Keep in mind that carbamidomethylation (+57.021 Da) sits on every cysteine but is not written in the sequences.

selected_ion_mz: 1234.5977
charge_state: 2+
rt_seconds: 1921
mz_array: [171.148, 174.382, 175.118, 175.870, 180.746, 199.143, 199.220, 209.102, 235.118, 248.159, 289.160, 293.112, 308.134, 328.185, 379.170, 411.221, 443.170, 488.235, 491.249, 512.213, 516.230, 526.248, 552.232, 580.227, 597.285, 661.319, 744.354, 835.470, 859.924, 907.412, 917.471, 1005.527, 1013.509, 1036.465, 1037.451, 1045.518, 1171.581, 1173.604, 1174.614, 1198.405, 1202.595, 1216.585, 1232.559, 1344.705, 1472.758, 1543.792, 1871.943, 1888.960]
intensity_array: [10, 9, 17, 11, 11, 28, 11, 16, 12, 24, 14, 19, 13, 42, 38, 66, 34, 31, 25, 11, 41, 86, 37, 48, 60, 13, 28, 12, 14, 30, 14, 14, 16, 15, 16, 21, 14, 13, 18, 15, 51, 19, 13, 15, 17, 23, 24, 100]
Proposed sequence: M[Oxidation]SHAHPTFAEAVKEAALAATENR
Est. probability: 0.90
Modifications: oxidation on M1
Mass error: -4.3 ppm
Share of listed intensity explained: 44%
Bond coverage: 9 of 22
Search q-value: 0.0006
Source protein: Dihydrolipoyl dehydrogenase (Fjoh_2133, A5FI10)
Precursor neutral mass: 2467.181 Da
Residues whose order the peaks leave open: M1-A4, P6-F8, E10-V12, E14-L17, A18-E21
Peak labels: {"y1+": 175.118, "y2+": 289.160, "b3-CH4SO+": 308.134, "b4-CH4SO+": 379.170, "b4+": 443.170, "b5-CH4SO+": 516.230, "a5+": 552.232, "b5+": 580.227, "y6+": 661.319, "y19++": 1013.509, "y10+": 1045.518, "y11+": 1173.604, "y11+ M+1": 1174.614, "parent-CH4SO++": 1202.595, "y14+": 1472.758, "y15+": 1543.792, "y18-NH3+": 1871.943, "y18+": 1888.960}

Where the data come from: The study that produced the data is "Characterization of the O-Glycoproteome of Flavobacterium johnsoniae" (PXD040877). This sample is of Flavobacterium johnsoniae UW101 origin. The sample: strain: UW101; material: soluble fraction; extract: SDS-PAGE gel bands, trypsin digest. Protein digestion was performed with trypsin. Measurements were performed with Orbitrap Fusion Lumos as the instrument.